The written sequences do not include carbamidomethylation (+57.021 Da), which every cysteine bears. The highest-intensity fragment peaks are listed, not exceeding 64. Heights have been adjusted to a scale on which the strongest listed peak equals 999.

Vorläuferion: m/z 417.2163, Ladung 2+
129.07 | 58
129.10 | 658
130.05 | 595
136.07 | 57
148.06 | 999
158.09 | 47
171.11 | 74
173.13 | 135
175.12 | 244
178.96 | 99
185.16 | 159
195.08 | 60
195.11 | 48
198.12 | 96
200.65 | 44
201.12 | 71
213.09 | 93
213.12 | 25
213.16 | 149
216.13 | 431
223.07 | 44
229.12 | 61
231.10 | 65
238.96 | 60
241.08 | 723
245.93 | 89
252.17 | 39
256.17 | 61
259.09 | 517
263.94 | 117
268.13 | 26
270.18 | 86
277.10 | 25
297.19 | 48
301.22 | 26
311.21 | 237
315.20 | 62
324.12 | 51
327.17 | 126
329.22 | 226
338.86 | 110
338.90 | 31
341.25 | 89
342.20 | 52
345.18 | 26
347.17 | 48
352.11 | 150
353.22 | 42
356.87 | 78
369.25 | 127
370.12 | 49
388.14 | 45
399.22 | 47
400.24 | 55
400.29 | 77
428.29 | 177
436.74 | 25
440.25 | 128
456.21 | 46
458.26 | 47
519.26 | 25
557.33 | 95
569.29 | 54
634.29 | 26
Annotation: 148.06 -> y1, 277.10 -> y2, 216.13 -> b2, 329.22 -> b3, 428.29 -> b4, 557.33 -> b5, 130.05 -> y1-H2O, 259.09 -> y2-H2O, 388.14 -> y3-H2O, 198.12 -> b2-H2O, 311.21 -> b3-H2O, 301.22 -> a3, 400.29 -> a4, 185.16 -> int. IV-CO, 201.12 -> int. VE-CO, 213.16 -> int. IV, 229.12 -> int. VE, 341.25 -> int. KIV, 342.20 -> int. IVE
Best candidate: SKIVEEE
Certainty: 90%
Competing matches: none close
Modifications: none
Formula: C35H60N8O15
Calculated monoisotopic mass: 832.4178 Da
Explained intensity: 49%
Bonds covered: 5 of 6
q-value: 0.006

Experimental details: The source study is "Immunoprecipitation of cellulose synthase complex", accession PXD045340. The sample was obtained from Arabidopsis thaliana. The peptides come from proteins digested with trypsin. Acquired on Q Exactive with HCD.